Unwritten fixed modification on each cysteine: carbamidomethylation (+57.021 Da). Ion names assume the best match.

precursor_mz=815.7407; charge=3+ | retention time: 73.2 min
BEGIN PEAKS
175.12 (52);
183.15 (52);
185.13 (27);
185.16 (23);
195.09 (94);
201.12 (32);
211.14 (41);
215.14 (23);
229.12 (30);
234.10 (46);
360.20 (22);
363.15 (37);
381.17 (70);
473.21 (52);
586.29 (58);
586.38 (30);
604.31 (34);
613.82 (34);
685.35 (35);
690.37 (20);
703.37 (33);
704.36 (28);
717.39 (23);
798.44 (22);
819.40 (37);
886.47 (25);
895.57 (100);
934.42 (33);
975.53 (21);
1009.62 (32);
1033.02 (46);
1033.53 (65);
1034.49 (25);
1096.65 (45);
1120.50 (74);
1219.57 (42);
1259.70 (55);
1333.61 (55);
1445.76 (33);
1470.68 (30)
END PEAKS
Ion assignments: 175.12: y1; 183.15: internal PL-CO; 195.09: b2; 211.14: internal PL; 215.14: internal LT; 363.15: b3-H2O; 381.17: b3; 613.82: b11^2; 690.37: b6; 704.36: y5; 819.40: y6; 934.42: y7; 975.53: b9; 1033.02: y17^2; 1033.53: y17^2+i; 1120.50: y8; 1219.57: y9; 1333.61: y10; 1470.68: y11
Best hit: HGWPLVLTAHNVWDDELWTR
Confidence: confident
Chemical formula: C114H161N31O30
Calculated monoisotopic mass: 2444.2026 Da
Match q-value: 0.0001

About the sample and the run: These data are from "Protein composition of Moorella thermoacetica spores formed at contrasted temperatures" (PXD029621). Sample from Moorella thermoacetica ATCC 39073. The sample: strain: ATCC 39073; material: spores; treatment: sporulation at 55 °C; medium: meat liver agar; extract: total spore protein extract. Peptides were generated by digestion with trypsin. Peptides were fragmented with HCD and the spectra were recorded on Exactive Plus.